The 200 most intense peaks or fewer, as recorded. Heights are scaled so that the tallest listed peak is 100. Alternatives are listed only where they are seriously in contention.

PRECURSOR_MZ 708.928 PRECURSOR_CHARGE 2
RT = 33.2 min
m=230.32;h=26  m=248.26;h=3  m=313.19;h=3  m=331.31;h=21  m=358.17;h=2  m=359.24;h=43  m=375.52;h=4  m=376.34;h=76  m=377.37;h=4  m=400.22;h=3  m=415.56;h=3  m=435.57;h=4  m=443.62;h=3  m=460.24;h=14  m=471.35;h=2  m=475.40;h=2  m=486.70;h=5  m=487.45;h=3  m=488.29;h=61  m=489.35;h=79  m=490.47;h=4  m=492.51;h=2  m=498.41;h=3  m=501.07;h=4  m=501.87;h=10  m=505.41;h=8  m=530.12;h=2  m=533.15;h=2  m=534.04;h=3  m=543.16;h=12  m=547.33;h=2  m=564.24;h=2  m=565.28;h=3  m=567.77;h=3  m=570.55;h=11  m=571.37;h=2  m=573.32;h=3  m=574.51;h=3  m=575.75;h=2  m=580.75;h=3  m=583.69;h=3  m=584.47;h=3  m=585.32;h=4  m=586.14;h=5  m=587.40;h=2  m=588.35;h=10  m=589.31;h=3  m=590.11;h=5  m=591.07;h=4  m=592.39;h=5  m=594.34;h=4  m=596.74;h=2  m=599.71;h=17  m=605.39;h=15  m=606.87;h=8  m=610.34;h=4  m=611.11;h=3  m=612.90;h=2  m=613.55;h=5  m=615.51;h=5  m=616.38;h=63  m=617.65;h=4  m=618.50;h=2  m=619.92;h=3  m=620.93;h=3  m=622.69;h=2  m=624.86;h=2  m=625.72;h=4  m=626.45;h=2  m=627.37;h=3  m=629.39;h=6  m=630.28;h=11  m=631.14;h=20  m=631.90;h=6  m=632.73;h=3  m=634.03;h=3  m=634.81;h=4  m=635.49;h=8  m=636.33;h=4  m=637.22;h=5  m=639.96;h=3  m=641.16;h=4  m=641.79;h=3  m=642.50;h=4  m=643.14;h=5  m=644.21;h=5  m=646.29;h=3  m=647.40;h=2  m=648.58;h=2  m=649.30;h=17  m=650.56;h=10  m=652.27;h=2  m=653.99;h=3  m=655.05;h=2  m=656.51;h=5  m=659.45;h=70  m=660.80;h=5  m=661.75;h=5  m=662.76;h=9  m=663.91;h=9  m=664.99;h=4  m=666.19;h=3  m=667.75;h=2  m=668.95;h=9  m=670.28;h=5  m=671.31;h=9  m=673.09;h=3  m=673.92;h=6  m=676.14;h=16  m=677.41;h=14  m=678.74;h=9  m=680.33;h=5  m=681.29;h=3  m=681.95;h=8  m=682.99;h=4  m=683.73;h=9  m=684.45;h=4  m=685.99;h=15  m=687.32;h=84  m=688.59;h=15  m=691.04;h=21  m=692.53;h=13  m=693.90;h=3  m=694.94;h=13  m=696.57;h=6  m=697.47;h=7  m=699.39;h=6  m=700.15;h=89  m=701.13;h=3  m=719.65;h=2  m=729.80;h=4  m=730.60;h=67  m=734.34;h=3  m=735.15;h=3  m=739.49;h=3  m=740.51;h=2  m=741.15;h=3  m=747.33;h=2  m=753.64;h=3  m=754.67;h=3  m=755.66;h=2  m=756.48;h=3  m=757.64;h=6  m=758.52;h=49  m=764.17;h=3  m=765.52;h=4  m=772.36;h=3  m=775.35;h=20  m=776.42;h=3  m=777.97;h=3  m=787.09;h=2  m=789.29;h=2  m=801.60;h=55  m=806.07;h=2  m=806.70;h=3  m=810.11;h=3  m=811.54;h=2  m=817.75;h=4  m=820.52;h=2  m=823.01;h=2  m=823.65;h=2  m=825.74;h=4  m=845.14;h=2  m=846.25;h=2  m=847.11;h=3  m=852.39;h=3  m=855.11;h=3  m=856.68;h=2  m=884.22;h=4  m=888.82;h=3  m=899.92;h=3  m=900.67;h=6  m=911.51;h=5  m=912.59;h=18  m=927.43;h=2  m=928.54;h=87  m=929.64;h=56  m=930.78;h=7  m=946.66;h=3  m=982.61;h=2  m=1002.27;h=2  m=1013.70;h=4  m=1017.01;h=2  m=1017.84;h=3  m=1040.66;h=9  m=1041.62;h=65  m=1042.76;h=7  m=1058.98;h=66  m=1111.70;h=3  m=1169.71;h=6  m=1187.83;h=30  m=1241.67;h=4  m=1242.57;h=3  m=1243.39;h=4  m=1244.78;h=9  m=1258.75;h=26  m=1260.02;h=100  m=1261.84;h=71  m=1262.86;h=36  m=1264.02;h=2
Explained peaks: 376.34 y(1); 489.35 y(2); 659.45 y(3); 730.60 y(4); 801.60 y(5); 929.64 y(6); 359.24 b(1); 488.29 b(2); 616.38 b(3); 687.32 b(4); 758.52 b(5); 928.54 b(6); 1041.62 b(7); 912.59 y(6)-NH3; 1040.66 y(7)-H2O; 911.51 b(6)-NH3; 331.31 a(1); 460.24 a(2); 588.35 a(3); 700.15 parent-H2O²⁺; 377.37 y(1) iso1; 490.47 y(2) iso1; 930.78 y(6) iso1; 1042.76 b(7) iso1
Leading candidate: (+229.16)-EEQAAK(+42.01)LK(+229.16) - 0.99
Modified residues: a TMT 6/10/11-plex tag on the N-terminus, acetylation on K6 and a TMT 6/10/11-plex tag on K8
Molecular formula: C57[13C]8H111N13[15N]2O19
Matched intensity: 47%
Backbone bonds with an ion: 7 of 7
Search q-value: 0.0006
From protein: Ras-associated and pleckstrin homology domains-containing protein 1 (RAPH1, Q70E73)
Position in protein: 245-252

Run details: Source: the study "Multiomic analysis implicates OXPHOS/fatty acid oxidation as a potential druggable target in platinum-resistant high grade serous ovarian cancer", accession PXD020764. The sample comes from Homo sapiens. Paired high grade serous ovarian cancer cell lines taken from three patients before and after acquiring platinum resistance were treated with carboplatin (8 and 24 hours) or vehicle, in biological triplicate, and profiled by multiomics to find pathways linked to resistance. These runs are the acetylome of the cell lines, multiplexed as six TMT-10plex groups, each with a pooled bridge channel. Experimental condition: material: cells; health: high grade serous ovarian cancer; extract: acetyl-lysine peptide enrichment (acetylome); multiplexed conditions: cell line pairs (platinum-sensitive and resistant), carboplatin 8 h, 24 h or vehicle, plus bridge channel. enzyme=trypsin. Spectra were acquired by CID fragmentation; the instrument was Orbitrap Fusion. Fragments were measured at unit resolution, so match them within 0.5 m/z.